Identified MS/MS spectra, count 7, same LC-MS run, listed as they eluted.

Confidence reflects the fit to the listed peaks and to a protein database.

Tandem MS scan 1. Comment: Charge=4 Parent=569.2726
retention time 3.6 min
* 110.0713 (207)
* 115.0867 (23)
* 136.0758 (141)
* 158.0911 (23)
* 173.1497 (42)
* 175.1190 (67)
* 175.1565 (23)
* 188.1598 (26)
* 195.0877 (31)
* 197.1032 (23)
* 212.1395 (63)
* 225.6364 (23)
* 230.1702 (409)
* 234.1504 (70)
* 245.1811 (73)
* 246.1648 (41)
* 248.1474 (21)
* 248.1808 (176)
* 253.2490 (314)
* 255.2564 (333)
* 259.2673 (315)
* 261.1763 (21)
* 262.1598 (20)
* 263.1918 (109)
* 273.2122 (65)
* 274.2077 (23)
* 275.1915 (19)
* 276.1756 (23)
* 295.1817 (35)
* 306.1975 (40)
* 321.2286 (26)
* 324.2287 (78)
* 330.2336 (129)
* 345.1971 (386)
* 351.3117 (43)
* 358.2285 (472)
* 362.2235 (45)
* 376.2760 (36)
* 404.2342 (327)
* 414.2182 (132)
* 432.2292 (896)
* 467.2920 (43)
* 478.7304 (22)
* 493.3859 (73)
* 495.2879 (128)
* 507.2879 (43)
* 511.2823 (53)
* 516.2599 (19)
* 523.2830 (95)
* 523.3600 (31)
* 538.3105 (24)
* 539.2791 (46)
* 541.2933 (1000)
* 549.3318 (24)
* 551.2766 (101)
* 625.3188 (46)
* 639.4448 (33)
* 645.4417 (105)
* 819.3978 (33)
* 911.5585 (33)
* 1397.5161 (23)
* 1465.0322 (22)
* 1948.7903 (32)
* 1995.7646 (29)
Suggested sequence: (+229.16)-QHYGTTGGATDHGHGQQHR, 0.90
Interpreted peaks: 358.2285 is b1, 230.1702 is whole tag, 110.0713 is immonium H, 136.0758 is immonium Y, 330.2336 is a1, 495.2879 is b2, 175.1190 is y1, 625.3188 is y5, 467.2920 is a2, 819.3978 is y7, 158.0911 is y1-NH3, 478.7304 is y8^2+, 248.1474 is b2^2+, 516.2599 is b8^2+

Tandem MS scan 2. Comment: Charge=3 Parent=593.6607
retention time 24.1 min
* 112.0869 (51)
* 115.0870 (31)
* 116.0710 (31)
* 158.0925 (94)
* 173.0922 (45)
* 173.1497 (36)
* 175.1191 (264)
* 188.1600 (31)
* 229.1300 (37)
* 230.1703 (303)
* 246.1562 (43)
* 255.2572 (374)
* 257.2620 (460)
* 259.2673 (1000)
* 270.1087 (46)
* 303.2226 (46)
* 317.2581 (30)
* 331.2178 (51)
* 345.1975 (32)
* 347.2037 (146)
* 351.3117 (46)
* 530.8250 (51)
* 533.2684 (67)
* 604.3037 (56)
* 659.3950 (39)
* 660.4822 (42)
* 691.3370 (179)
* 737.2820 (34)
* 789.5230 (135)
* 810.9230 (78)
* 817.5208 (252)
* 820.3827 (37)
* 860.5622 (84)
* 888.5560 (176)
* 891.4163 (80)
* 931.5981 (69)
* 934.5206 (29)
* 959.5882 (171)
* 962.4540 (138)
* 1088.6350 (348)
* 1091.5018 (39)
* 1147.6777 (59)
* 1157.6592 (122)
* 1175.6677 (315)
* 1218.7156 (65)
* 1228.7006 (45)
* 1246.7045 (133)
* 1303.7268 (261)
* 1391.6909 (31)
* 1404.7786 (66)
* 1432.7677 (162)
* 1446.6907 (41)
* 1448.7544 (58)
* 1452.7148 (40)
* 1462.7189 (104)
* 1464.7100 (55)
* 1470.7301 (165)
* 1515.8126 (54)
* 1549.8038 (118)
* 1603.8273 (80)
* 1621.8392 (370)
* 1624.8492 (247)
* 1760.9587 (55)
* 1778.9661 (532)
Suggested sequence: (+229.16)-TK(+229.16)EAAESAGETAR, 0.99
Interpreted peaks: 1778.9661 is precursor, 1088.6350 is b6, 1175.6677 is b7, 230.1703 is whole tag, 175.1191 is y1, 1303.7268 is b9, 817.5208 is b3, 691.3370 is y7, 888.5560 is b4, 959.5882 is b5, 1432.7677 is b10, 347.2037 is y3, 962.4540 is y10, 789.5230 is a3, 1246.7045 is b8, 1157.6592 is b7-H2O, 158.0925 is y1-NH3, 860.5622 is a4, 891.4163 is y9, 931.5981 is a5, 533.2684 is y5, 1404.7786 is a10, 1218.7156 is a8, 1147.6777 is a7, 1448.7544 is y12, 604.3037 is y6, 1515.8126 is b11-H2O, 112.0869 is immonium R-NH3, 331.2178 is b1, 303.2226 is a1, 1228.7006 is b8-H2O, 173.0922 is internal-TA, 246.1562 is y2, 660.4822 is a2, 1091.5018 is y11, 229.1300 is y2-NH3, 820.3827 is y8

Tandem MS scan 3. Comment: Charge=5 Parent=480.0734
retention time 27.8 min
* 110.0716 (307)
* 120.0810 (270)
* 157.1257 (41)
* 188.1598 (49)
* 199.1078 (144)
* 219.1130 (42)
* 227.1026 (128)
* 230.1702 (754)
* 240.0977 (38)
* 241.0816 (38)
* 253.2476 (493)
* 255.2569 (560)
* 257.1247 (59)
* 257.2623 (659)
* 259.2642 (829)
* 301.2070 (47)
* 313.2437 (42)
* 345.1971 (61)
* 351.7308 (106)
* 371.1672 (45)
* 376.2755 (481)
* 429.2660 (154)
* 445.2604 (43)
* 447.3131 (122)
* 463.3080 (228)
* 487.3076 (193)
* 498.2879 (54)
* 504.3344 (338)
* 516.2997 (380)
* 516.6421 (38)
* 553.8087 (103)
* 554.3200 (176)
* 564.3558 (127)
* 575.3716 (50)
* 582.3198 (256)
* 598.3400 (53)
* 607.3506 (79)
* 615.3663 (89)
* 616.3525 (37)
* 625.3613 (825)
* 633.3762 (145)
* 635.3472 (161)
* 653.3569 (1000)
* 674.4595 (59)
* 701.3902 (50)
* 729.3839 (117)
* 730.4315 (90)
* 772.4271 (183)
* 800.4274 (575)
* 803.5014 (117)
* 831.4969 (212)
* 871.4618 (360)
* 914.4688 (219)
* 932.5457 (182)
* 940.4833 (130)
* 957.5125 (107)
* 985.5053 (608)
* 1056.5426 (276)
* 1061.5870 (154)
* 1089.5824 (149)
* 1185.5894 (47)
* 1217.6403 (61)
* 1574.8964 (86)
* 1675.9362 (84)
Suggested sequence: (+229.16)-K(+229.16)DEEEQK(+229.16)EMWK(+229.16), 0.90
Interpreted peaks: 230.1702 is whole tag, 376.2755 is y1, 831.4969 is b3, 1061.5870 is a5, 1089.5824 is b5, 803.5014 is a3, 351.7308 is b2^2+, 1574.8964 is b7, 1217.6403 is b6, 674.4595 is a2

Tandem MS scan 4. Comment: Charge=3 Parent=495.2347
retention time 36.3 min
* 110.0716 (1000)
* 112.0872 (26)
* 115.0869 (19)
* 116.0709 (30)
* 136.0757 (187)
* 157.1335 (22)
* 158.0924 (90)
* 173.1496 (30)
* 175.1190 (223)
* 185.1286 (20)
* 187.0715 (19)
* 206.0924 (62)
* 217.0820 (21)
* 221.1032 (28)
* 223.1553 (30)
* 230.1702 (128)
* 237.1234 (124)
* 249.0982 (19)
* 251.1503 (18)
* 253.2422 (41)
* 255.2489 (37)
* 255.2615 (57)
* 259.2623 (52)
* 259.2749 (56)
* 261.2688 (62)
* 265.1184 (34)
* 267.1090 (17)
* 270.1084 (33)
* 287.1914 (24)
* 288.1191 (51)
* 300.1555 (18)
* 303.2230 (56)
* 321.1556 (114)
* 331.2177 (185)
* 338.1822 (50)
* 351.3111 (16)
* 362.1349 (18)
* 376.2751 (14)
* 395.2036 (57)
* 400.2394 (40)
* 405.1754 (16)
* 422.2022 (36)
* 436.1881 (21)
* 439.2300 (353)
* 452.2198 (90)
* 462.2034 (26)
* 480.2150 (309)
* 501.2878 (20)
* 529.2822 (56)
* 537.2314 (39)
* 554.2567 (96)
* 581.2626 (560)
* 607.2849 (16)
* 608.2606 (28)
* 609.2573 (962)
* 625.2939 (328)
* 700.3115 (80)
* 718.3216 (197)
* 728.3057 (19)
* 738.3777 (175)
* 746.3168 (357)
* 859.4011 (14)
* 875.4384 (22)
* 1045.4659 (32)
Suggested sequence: [+229.1629]-TC[+45.9877]EHLADTYR, 0.90
Interpreted peaks: 110.0716 is immonium H, 609.2573 is b3, 581.2626 is a3, 746.3168 is b4, 439.2300 is y3, 625.2939 is y5, 480.2150 is b2, 175.1190 is y1, 718.3216 is a4, 136.0757 is immonium Y, 331.2177 is b1, 738.3777 is y6, 230.1702 is whole tag, 237.1234 is internal-TY-CO, 321.1556 is y2-NH3, 554.2567 is y4, 452.2198 is a2, 158.0924 is y1-NH3, 303.2230 is a1, 288.1191 is internal-ADT, 338.1822 is y2, 537.2314 is y4-NH3, 422.2022 is y3-NH3, 265.1184 is internal-TY, 270.1084 is internal-ADT-H2O, 1045.4659 is b7, 223.1553 is internal-HL-CO, 112.0872 is immonium R-NH3, 462.2034 is b2-H2O, 157.1335 is internal-LA-CO, 875.4384 is y7, 217.0820 is internal-DT, 185.1286 is internal-LA, 187.0715 is internal-AD, 249.0982 is internal-EH-H2O, 728.3057 is b4-H2O, 251.1503 is internal-HL, 300.1555 is internal-LAD, 267.1090 is internal-EH, 607.2849 is y5-H2O, 859.4011 is b5

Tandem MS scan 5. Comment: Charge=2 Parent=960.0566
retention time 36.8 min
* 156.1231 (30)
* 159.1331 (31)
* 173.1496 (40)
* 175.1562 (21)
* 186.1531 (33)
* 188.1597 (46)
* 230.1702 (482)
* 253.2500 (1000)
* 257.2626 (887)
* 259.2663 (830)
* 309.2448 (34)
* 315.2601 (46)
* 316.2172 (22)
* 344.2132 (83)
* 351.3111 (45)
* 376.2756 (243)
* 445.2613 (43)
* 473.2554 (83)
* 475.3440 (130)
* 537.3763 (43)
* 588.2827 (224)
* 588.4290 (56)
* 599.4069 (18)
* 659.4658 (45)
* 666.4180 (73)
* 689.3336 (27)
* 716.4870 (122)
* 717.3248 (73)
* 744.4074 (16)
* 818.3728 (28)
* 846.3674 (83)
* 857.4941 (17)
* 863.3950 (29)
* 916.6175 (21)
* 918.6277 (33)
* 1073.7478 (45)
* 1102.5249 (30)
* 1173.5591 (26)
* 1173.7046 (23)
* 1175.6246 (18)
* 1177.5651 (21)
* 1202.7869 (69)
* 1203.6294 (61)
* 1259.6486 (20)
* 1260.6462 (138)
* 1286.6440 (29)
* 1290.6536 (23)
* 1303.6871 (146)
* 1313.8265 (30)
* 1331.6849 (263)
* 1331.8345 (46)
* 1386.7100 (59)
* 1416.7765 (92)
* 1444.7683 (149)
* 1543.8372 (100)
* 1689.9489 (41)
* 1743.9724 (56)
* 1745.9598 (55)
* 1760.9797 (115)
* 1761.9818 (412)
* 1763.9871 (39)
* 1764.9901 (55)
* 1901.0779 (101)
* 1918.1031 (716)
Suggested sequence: (+229.16)-NEDEEK(+229.16)GAIVK(+229.16), 0.99
Interpreted peaks: 230.1702 is whole tag, 1331.6849 is b8, 376.2756 is y1, 588.2827 is b3, 1444.7683 is b9, 1303.6871 is a8, 1260.6462 is b7, 475.3440 is y2, 716.4870 is y5, 1543.8372 is b10, 1416.7765 is a9, 846.3674 is b5, 344.2132 is b1, 473.2554 is b2, 666.4180 is y8^2+, 717.3248 is b4, 1202.7869 is y7, 1203.6294 is b6, 588.4290 is y3, 1331.8345 is y8, 1073.7478 is y6, 659.4658 is y4, 445.2613 is a2, 537.3763 is y6^2+, 1313.8265 is y8-H2O, 818.3728 is a5, 689.3336 is a4, 316.2172 is a1, 1175.6246 is a6, 599.4069 is internal-K(+229.16)GAI

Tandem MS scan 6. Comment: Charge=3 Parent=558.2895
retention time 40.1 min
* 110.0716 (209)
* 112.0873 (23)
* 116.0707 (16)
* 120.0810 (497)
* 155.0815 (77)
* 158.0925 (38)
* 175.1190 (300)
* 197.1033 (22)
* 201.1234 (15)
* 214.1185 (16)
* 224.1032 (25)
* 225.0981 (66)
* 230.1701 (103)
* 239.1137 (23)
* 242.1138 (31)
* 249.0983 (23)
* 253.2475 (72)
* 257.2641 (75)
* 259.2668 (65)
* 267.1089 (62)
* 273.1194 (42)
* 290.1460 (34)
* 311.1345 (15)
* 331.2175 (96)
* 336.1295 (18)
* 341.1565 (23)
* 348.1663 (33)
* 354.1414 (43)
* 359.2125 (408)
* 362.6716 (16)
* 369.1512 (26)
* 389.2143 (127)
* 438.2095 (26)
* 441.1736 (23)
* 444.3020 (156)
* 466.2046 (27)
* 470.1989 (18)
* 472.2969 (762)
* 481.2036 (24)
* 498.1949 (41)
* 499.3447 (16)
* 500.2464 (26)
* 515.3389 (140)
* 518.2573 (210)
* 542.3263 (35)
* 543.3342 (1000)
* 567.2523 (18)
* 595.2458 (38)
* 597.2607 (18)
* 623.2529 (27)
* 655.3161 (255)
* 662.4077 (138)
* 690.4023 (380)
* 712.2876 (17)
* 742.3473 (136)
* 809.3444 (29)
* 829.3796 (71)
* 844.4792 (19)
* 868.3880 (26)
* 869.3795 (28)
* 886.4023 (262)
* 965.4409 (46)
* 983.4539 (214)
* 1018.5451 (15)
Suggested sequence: (+229.16)-ELAFPGSSHEVDR, 0.99
Interpreted peaks: 543.3342 is b3, 472.2969 is b2, 120.0810 is immonium F, 359.2125 is b1, 690.4023 is b4, 175.1190 is y1, 886.4023 is y8, 655.3161 is y5, 983.4539 is y9, 518.2573 is y4, 110.0716 is immonium H, 444.3020 is a2, 515.3389 is a3, 662.4077 is a4, 742.3473 is y6, 389.2143 is y3, 230.1701 is whole tag, 331.2175 is a1, 155.0815 is internal-PG, 829.3796 is y7, 225.0981 is internal-SH, 267.1089 is internal-HE, 965.4409 is y9-H2O, 354.1414 is internal-SHE, 273.1194 is y2-NH3, 595.2458 is internal-PGSSHE, 158.0925 is y1-NH3, 290.1460 is y2, 242.1138 is internal-PGS, 869.3795 is y8-NH3, 466.2046 is internal-PGSSH, 500.2464 is y4-H2O, 369.1512 is internal-GSSH, 868.3880 is y8-H2O, 224.1032 is internal-PGS-H2O, 481.2036 is internal-HEVD, 112.0873 is immonium R-NH3, 441.1736 is internal-SSHE, 249.0983 is internal-HE-H2O, 239.1137 is internal-HE-CO, 197.1033 is internal-SH-CO, 844.4792 is b6, 336.1295 is internal-SHE-H2O, 362.6716 is y6-H2O^2+, 1018.5451 is b8

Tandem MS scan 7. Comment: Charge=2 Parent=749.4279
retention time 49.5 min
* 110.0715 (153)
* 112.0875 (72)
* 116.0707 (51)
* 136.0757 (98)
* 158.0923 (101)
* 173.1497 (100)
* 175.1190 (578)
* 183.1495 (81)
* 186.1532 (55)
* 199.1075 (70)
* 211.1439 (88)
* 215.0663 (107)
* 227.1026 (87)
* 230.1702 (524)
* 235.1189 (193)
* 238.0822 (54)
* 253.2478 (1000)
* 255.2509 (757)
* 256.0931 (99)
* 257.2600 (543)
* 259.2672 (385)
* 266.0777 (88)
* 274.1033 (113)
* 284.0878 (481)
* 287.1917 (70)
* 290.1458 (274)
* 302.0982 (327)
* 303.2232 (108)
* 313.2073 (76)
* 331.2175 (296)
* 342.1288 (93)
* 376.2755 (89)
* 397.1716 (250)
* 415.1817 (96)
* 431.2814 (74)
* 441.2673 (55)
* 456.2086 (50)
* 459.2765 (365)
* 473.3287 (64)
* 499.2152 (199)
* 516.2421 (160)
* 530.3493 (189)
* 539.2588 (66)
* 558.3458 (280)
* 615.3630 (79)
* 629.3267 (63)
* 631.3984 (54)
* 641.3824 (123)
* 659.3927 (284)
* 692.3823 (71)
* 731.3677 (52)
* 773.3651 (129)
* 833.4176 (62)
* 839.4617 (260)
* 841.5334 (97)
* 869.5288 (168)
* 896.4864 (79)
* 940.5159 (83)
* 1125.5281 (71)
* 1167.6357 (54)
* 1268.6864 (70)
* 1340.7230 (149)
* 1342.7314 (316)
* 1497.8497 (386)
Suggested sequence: (+229.16)-TQVTPLLPEDR, 0.99
Interpreted peaks: 175.1190 is y1, 230.1702 is whole tag, 1497.8497 is precursor, 459.2765 is b2, 331.2175 is b1, 659.3927 is b4, 558.3458 is b3, 290.1458 is y2, 839.4617 is y7, 499.2152 is y4-NH3, 530.3493 is a3, 869.5288 is b6, 516.2421 is y4, 641.3824 is b4-H2O, 303.2232 is a1, 158.0923 is y1-NH3, 841.5334 is a6, 342.1288 is internal-PED, 940.5159 is y8, 431.2814 is a2, 112.0875 is immonium R-NH3, 629.3267 is y5, 441.2673 is b2-H2O, 1167.6357 is y10, 631.3984 is a4

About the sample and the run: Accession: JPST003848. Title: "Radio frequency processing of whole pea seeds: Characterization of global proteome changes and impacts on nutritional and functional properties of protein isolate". Source species: Lathyrus oleraceus subsp. oleraceus. Sample conditions: material: seed protein isolate. For digestion, trypsin was used. Note that the instrument was Q Exactive.